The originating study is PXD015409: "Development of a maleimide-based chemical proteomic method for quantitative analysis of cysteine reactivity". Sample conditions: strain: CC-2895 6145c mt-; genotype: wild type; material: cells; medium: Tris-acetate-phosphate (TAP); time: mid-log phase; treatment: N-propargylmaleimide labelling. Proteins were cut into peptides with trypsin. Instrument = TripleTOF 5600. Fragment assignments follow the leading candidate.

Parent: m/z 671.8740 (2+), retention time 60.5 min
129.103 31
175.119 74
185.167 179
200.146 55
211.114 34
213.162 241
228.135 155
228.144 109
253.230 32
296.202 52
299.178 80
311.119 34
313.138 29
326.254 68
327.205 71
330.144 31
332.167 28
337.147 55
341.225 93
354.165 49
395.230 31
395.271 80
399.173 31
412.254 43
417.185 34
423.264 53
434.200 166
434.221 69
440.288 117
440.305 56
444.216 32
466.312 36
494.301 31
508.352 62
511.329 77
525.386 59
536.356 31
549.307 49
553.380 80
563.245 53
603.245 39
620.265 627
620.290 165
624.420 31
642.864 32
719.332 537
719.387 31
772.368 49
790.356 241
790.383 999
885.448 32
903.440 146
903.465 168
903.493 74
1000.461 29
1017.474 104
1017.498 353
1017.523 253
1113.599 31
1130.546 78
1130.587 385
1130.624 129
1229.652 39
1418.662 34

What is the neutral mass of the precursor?
Result 1341.733 Da; calc: (m/z − 1.00728) × 2.

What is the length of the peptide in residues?
Number of residues: 13.

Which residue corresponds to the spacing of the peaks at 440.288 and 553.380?
Gap: 113.092 | Match: leucine or isoleucine (L/I) | Residue mass: 113.084

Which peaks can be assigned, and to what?
mz,ion
175.12,y1 +R
434.20,y4 +SGD
563.25,y5 +E
620.27,y6 +G
719.33,y7 +V
903.47,y9 +IA
1017.50,y10 +N
1130.59,y11 +L
1229.65,y12 +V
213.16,b2 +LV
440.29,b4 +LN
553.38,b5 +I
624.42,b6 +A
330.14,y3-NH3
603.25,y6-NH3
772.37,y8-H2O
885.45,y9-H2O
1000.46,y10-NH3
423.26,b4-NH3
185.17,a2
228.14,internal-LN
327.21,internal-VLN
412.25,internal-LNIA

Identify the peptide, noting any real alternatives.
LVLNIAVGESGDR
Match confidence: 0.99

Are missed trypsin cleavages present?
No site was missed.

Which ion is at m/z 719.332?
Assignment for m/z 719.332: y7, i.e. the last 7 residues (VGESGDR), charge 1+.

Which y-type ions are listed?
y1, y4, y5, y6, y7, y9, y10, y11 and y12.

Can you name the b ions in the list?
b2, b4, b5 and b6.